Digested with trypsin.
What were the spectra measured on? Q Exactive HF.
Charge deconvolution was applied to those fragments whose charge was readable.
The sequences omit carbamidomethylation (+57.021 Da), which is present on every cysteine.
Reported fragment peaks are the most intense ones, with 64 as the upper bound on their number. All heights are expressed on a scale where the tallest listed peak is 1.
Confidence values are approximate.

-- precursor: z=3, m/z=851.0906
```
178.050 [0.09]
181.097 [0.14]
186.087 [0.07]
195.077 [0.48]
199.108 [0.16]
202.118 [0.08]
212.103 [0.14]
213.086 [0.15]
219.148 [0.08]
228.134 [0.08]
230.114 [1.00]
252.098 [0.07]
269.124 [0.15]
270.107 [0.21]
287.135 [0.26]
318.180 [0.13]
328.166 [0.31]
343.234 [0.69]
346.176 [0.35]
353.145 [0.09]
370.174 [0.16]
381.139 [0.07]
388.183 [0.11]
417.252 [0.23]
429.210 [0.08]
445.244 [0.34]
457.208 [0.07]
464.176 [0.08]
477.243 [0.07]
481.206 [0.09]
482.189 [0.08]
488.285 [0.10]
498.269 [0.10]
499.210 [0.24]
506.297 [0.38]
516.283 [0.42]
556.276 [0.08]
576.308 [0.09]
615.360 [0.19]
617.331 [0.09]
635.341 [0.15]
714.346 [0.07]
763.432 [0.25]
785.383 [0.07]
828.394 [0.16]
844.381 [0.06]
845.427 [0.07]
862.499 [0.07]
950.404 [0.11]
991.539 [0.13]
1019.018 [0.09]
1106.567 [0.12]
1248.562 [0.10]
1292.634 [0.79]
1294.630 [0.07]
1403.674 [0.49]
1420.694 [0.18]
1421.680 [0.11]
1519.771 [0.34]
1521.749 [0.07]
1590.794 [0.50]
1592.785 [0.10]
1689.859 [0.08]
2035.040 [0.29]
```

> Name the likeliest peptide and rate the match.
  TQGTEPTFVAVQGEDEVKEYPVK: confident

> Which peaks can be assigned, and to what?
y3 (343.234), y4 (506.297), y5 (635.341), y6 (763.432), y7 (862.499), y8 (991.539), y9 (1106.567), y11 (1292.634), y12 (1420.694), y13 (1519.771), y14 (1590.794), y15 (1689.859), y15²⁺ (845.427), y18 (2035.040), b2 (230.114), b3 (287.135), b4 (388.183), y4-H2O (488.285), y5-H2O (617.331), y12-NH3 (1403.674), b2-H2O (212.103), b2-NH3 (213.086), b3-H2O (269.124), b3-NH3 (270.107), b4-H2O (370.174), b5-H2O (499.210), b8-H2O (844.381), a2 (202.118), internal PT-H2O (181.097), internal QG (186.087), internal PT (199.108), internal VQ (228.134), internal FVA (318.180), internal PTF-H2O (328.166), internal PTF (346.176), internal FVAV (417.252), internal PTFV (445.244), internal PTFVA (516.283)

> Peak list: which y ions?
y3, y4, y5, y6, y7, y8, y9, y11, y12, y13, y14, y15 and y18.